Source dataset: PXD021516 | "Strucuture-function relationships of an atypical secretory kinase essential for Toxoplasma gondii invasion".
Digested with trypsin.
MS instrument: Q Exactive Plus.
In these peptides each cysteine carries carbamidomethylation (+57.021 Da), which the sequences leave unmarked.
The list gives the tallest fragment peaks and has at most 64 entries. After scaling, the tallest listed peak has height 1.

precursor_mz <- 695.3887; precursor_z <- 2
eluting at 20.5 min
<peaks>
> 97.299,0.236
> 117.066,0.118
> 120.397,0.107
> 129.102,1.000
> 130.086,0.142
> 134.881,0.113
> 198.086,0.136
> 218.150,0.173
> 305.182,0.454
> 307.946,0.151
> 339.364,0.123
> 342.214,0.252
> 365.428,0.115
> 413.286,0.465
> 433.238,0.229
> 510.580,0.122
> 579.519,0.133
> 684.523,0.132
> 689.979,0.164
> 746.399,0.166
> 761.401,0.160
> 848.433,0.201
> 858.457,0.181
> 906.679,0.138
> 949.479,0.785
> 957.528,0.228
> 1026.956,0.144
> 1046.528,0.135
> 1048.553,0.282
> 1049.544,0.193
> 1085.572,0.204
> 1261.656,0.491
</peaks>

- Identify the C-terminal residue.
  Lysine, symbol K.

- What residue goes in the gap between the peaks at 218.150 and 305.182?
  That is a gap of 87.032, so it matches serine (S) (residue mass 87.032).

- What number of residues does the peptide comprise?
  15 amino acid residues.

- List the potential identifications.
  KGGVVTSASAVQSAK - secure

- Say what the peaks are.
  y1-H2O = 129.102, y10 = 949.479, y14 = 1261.656, y3 = 305.182, y11 = 1048.553, b4 = 342.214, y4 = 433.238, b11 = 957.528, b12 = 1085.572, y9 = 848.433, b10 = 858.457, y2 = 218.150, y8 = 761.401, y1-NH3 = 130.086

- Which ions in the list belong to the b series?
  b4, b10, b11 and b12.

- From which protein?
  RNA recognition motif-containing protein (TGGT1_291930, S7W432), residues 79 to 93.